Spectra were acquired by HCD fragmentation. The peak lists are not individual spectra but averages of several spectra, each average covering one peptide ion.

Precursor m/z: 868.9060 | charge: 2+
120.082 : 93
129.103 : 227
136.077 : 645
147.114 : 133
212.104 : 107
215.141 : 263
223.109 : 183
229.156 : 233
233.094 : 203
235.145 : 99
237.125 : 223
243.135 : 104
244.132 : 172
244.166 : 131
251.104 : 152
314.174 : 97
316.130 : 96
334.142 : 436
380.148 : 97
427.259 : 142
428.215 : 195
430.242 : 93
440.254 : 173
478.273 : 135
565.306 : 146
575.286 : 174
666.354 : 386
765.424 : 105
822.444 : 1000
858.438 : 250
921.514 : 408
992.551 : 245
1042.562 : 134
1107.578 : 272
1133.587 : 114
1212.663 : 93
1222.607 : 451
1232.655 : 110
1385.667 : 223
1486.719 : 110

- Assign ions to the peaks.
  129.103 [y1-H2O]; 136.077 [imm(Y)]; 147.114 [y1]; 223.109 [a2]; 233.094 [b2-H2O]; 251.104 [b2]; 334.142 [b3-H2O]; 380.148 [int TYD]; 478.273 [y4]; 565.306 [y5]; 666.354 [y6]; 765.424 [y7]; 822.444 [y8]; 921.514 [y9]; 992.551 [y10]; 1107.578 [y11]; 1222.607 [y12]; 1385.667 [y13]; 1486.719 [y14]

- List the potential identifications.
  YSTYDDAVGVTSSMLK, probability 0.99

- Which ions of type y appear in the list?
  y1, y4, y5, y6, y7, y8, y9, y10, y11, y12, y13 and y14.

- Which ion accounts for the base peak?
  m/z 822.444 is y8: the last 8 residues (GVTSSMLK), charge 1+.

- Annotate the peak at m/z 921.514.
  That peak, m/z 921.514, is y9: the last 9 residues (VGVTSSMLK), charge 1+.